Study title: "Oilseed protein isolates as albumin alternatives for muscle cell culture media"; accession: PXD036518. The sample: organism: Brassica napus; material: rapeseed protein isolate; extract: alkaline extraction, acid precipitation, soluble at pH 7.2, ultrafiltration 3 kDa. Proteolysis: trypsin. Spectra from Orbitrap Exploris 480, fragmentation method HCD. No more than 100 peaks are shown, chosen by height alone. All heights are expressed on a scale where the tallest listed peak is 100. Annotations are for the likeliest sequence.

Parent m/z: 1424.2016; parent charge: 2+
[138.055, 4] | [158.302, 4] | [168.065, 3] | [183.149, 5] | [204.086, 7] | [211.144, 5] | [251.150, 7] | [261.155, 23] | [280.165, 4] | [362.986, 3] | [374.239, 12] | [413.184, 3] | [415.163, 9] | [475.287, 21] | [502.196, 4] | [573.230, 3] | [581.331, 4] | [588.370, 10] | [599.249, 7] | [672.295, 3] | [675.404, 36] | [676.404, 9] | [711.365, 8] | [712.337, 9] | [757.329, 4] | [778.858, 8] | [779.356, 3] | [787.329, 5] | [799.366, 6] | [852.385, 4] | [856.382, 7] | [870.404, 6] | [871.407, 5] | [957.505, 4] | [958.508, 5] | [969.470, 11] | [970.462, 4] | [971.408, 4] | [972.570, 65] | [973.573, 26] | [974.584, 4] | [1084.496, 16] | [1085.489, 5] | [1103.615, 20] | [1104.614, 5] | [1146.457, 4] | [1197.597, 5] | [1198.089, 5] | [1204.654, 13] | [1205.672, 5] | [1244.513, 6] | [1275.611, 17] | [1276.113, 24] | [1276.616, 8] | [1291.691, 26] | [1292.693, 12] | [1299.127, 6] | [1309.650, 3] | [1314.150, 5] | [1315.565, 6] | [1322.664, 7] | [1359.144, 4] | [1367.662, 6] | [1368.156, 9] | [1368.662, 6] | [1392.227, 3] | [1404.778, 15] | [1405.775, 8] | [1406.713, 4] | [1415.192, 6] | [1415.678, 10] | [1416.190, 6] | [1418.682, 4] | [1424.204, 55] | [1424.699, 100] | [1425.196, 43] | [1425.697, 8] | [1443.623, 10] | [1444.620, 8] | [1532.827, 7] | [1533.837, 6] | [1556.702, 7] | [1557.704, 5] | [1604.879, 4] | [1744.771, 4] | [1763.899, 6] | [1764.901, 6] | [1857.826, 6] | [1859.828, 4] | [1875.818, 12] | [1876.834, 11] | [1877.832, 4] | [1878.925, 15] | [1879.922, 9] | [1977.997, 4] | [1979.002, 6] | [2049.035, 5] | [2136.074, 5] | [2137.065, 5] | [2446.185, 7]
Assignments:
  261.155 y3+ +GGK
  374.239 y4+ +I
  475.287 y5+ +T
  588.370 y6+ +L
  675.404 y7+ +S
  972.570 y10+ +PTV
  1103.615 y11+ +M
  1204.654 y12+ +T
  1291.691 y13+ +S
  1404.778 y14+ +L
  1532.827 y15+ +Q
  1763.899 y17+ +C(cam)A
  1878.925 y18+ +D
  1977.997 y19+ +V
  2049.035 y20+ +A
  2136.074 y21+ +S
  1275.611 y25++
  1367.662 y27++ +PS
  211.144 b2+ +LP
  712.337 b7+
  799.366 b8+ +S
  870.404 b9+ +A
  969.470 b10+ +V
  1084.496 b11+ +D
  1244.513 b12+ +C(cam)
  1315.565 b13+ +A
  1443.623 b14+ +Q
  1556.702 b15+ +L
  1744.771 b17+ +ST
  1875.818 b18+ +M
  1359.144 y27-NH3++
  280.165 b3-H2O+
  852.385 b9-H2O+
  1857.826 b18-H2O+
  183.149 a2+
  1415.192 precursor-H2O++
  1424.204 precursor++
  413.184 internal-PSPM
  415.163 internal-PMGE
  502.196 internal-PMGES
  573.230 internal-PMGESA
  599.249 internal-PSPMGE
  676.404 y7+ isotope
  871.407 b9+ isotope
  973.573 y10+ isotope
  974.584 y10+ 2nd isotope
  1104.614 y11+ isotope
  1276.113 y25++ isotope
  1276.616 y25++ 2nd isotope
  1292.693 y13+ isotope
  1368.156 y27++ isotope
  1368.662 y27++ 2nd isotope
  1405.775 y14+ isotope
  1424.699 precursor++ isotope
  1425.196 precursor++ 2nd isotope
  1425.697 precursor++ 3rd isotope
  1444.620 b14+ isotope
  1533.837 y15+ isotope
  1557.704 b15+ isotope
  1764.901 y17+ isotope
  1876.834 b18+ isotope
  1877.832 b18+ 2nd isotope
  1879.922 y18+ isotope
  1979.002 y19+ isotope
  2137.065 y21+ isotope
First choice: LPSPMGESAVDC(cam)AQLSTMPTVSLTIGGK
Estimated probability: 50%
Next best: IPSPMGESAVDC(cam)AQLSTMPTVSLTIGGK (confidence 50%)
I/L variants: identical fragment masses.
Measured neutral mass: 2846.389 Da